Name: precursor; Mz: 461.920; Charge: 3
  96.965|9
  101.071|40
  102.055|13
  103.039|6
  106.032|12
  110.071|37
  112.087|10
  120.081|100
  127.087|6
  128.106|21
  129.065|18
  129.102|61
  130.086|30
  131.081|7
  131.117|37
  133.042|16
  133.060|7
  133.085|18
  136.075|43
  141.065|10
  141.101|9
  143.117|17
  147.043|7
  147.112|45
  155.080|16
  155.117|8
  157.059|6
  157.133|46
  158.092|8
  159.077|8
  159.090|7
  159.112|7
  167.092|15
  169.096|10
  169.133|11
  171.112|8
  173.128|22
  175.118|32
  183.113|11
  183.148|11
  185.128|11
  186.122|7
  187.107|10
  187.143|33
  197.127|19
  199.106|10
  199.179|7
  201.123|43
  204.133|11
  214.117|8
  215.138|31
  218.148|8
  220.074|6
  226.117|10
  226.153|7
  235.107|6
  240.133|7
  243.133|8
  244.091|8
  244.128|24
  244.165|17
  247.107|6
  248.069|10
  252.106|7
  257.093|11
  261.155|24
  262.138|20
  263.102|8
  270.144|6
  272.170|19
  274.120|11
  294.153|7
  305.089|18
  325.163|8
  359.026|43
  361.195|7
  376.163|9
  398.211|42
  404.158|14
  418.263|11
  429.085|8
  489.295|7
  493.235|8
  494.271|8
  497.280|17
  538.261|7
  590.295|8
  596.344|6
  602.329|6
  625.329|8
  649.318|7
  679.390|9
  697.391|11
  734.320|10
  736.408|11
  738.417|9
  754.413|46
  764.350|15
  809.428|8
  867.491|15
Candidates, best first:
#1 LC[Carbamidomethyl]SGVLGTVVH[Carbamidomethyl]GK | fair
Assignments: [(129.10, "y1-H2O"), (754.41, "y7"), (147.11, "y1"), (398.21, "y3"), (110.07, "H immonium"), (130.09, "y1-NH3"), (497.28, "y4"), (133.04, "C(cam) immonium"), (867.49, "y8"), (736.41, "y7-H2O"), (274.12, "b2"), (697.39, "y6"), (204.13, "y2"), (187.11, "y2-NH3"), (679.39, "y6-H2O"), (186.12, "y2-H2O"), (596.34, "y5")]

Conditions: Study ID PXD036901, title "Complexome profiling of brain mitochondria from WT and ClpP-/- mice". The sample was obtained from Mus musculus. Conditions of this sample: run type: fraction series; material: brain mitochondria; genotype: Clpp knockout; extract: digitonin-solubilised mitochondrial complexes. The protease here was trypsin. Recorded with HCD fragmentation (instrument: Q Exactive).